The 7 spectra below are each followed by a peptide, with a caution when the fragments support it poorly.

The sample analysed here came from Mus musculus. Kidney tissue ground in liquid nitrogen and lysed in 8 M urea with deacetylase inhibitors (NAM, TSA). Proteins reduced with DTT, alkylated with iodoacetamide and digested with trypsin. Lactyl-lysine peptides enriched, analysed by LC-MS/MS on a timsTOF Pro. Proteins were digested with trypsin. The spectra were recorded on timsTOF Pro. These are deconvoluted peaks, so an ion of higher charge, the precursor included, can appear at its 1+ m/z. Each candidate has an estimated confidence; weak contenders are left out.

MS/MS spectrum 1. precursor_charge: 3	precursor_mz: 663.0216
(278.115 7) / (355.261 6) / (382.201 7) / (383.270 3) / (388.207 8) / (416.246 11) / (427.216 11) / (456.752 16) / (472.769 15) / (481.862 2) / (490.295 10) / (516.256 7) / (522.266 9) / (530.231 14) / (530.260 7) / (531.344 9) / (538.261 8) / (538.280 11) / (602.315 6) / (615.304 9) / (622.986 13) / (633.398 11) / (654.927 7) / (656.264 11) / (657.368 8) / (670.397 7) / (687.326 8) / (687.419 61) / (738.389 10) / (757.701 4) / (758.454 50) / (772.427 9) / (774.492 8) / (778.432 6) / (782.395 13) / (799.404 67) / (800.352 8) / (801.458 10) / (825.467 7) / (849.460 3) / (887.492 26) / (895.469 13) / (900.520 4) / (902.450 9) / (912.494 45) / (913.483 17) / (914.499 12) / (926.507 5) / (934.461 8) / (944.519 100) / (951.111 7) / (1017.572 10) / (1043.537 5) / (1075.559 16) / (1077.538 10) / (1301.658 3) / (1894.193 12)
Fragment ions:
687.419,y(5)
758.454,y(6)
887.492,y(7)
944.519,y(8)
472.769,y(8)²⁺
1075.559,y(9)
538.280,y(9)²⁺
530.231,b(5)
799.404,b(8)
912.494,b(9)
1043.537,b(10)
670.397,y(5)-NH3
926.507,y(8)-H2O
782.395,b(8)-NH3
895.469,b(9)-NH3
383.270,internal VGLL
Shortlist:
1. NPFGNVGLLMGEAGK(hib)QLR | 0.40

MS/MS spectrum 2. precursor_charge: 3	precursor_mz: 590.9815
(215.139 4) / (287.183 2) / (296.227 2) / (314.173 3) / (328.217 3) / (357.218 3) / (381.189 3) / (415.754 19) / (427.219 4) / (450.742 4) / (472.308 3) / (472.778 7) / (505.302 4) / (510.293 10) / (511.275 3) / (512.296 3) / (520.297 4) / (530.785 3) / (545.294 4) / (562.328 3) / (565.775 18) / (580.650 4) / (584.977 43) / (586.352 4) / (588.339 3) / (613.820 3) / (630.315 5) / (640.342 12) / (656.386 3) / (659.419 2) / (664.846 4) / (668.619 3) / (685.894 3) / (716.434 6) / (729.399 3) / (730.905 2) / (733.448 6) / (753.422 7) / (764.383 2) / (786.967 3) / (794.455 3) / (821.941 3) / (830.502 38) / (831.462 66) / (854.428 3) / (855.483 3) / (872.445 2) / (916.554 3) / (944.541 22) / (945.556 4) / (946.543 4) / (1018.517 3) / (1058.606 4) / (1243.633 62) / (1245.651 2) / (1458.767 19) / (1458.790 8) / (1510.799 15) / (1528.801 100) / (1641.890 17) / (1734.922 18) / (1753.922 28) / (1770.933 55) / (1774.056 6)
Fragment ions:
640.342,y(5)
753.422,y(6)
450.742,y(7)²⁺
565.775,y(9)²⁺
1243.633,y(10)
729.399,y(11)²⁺
1528.801,y(12)
1641.890,y(13)
314.173,b(3)
1018.517,b(8)
381.189,y(3)-NH3
1510.799,y(12)-H2O
510.293,b(4)-H2O
511.275,b(4)-NH3
854.428,b(7)-NH3
427.219,b(7)-H2O²⁺
215.139,a(2)
584.977,precursor-H2O³⁺
1770.933,precursor
Shortlist:
1. EIAK(hib)LDDFLELNHK | 0.90
Modified residues: hydroxyisobutyrylation on K4
Molecular formula: C80H127N19O26
Matched intensity: 51%
Taxon: Mus musculus

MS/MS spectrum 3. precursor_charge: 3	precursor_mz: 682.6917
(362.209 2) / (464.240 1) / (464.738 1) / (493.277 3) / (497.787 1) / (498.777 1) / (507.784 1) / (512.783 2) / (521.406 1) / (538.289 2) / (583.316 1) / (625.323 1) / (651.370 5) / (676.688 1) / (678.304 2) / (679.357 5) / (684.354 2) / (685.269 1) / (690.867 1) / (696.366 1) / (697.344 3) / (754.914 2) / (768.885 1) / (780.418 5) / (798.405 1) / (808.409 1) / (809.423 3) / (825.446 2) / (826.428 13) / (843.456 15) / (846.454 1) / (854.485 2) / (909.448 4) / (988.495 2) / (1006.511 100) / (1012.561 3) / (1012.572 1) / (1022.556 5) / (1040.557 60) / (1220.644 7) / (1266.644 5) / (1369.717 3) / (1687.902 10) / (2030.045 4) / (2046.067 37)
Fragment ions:
538.289,y(4)
651.370,y(5)
780.418,y(6)
909.448,y(7)
1006.511,y(8)
1220.644,y(9)
684.354,y(10)²⁺
493.277,b(4)
679.357,b(5)
826.428,b(6)
1040.557,b(7)
1266.644,b(9)
988.495,y(8)-H2O
768.885,y(11)-NH3²⁺
808.409,b(6)-H2O
1022.556,b(7)-H2O
625.323,b(9)-NH3²⁺
1012.561,a(7)
676.688,precursor-H2O³⁺
2046.067,precursor
362.209,internal FK(hib)
697.344,internal PEELID
Shortlist:
1. EIHLWFK(hib)PEELIDYK | 0.90
Modified residues: hydroxyisobutyrylation on K7
Molecular formula: C99H144N20O27
Matched intensity: 82%

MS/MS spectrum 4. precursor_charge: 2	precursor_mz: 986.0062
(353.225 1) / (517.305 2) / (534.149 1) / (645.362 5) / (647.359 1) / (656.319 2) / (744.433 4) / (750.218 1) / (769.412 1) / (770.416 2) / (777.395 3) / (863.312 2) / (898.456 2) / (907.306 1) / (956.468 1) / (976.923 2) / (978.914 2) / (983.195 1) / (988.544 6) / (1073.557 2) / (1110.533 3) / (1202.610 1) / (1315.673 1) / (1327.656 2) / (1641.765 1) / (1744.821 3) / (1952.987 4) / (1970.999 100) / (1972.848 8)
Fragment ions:
517.305,y(3)
645.362,y(4)
744.433,y(5)
1073.557,y(8)
1202.610,y(9)
1315.673,y(10)
1744.821,y(14)
656.319,b(6)
769.412,b(7)
898.456,b(8)
1970.999,precursor
Shortlist:
1. LLEEGNIEEAEVQK(hib)QR | 0.40

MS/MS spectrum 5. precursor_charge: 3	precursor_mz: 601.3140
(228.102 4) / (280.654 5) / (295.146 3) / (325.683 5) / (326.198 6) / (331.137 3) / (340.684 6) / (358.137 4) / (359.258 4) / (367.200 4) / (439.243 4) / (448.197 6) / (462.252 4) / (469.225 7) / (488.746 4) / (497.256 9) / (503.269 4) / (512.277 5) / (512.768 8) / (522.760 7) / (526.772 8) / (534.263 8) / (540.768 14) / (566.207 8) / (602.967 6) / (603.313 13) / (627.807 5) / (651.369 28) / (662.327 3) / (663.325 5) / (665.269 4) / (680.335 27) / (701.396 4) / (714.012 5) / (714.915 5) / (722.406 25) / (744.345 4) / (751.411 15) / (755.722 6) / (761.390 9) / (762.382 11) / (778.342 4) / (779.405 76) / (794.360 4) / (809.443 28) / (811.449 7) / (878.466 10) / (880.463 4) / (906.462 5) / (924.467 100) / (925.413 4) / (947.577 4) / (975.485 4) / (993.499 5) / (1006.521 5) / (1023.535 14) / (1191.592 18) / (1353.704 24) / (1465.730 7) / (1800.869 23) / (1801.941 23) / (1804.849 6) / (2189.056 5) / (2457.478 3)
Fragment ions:
651.369,y(5)
722.406,y(6)
809.443,y(7)
924.467,y(8)
1023.535,y(9)
512.277,y(9)²⁺
680.335,b(5)
779.405,b(6)
878.466,b(7)
993.499,b(8)
497.256,b(8)²⁺
540.768,b(9)²⁺
906.462,y(8)-H2O
1006.521,y(9)-NH3
503.269,y(9)-H2O²⁺
534.263,b(4)-H2O
662.327,b(5)-H2O
761.390,b(6)-H2O
762.382,b(6)-NH3
975.485,b(8)-H2O
488.746,b(8)-NH3²⁺
751.411,a(6)
1801.941,precursor
Shortlist:
1. EVHK(cm)QVVDSAYEVIK | 0.35

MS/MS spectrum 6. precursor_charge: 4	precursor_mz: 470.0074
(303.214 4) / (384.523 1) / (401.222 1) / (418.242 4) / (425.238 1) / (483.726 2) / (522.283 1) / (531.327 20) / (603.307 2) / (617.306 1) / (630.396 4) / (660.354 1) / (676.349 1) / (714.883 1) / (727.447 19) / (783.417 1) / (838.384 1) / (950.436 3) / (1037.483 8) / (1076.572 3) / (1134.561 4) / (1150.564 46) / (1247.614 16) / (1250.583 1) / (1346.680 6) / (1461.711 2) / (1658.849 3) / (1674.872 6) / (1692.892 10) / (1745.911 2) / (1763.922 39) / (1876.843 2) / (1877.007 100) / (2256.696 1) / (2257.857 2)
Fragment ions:
303.214,y(2)
418.242,y(3)
531.327,y(4)
630.396,y(5)
727.447,y(6)
1076.572,y(9)
522.283,y(12)³⁺
1692.892,y(13)
1763.922,y(14)
401.222,b(6)²⁺
1150.564,b(9)
1247.614,b(10)
1346.680,b(11)
1674.872,y(13)-H2O
1745.911,y(14)-H2O
783.417,b(6)-H2O
1877.007,precursor
425.238,internal DPVL
Shortlist:
1. IAQHHK(hib)SFDPVLDKR | 0.85
Modified residues: hydroxyisobutyrylation on K6
Molecular formula: C84H133N25O24
Matched intensity: 89%
Taxon: Mus musculus

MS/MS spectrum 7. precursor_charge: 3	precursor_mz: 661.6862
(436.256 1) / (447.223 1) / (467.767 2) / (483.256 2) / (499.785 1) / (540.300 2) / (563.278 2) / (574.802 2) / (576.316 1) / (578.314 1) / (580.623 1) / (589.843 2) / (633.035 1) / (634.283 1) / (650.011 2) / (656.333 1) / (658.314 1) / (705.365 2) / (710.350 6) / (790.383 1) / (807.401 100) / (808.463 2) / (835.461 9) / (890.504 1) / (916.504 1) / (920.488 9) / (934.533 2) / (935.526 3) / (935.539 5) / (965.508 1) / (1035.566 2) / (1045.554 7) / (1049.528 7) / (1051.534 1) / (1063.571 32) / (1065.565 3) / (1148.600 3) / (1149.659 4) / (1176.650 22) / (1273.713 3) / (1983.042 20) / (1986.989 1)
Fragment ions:
563.278,y(5)
710.350,y(6)
807.401,y(7)
920.488,y(8)
1049.528,y(9)
1148.600,y(10)
574.802,y(10)²⁺
835.461,b(6)
934.533,b(7)
467.767,b(7)²⁺
1063.571,b(8)
1176.650,b(9)
1273.713,b(10)
790.383,y(7)-NH3
1045.554,b(8)-H2O
1983.042,precursor
Shortlist:
1. EKYSK(hib)IVEIPFNSTNK | 0.20
2. EK(hib)YSKIVEIPFNSTNK | 0.20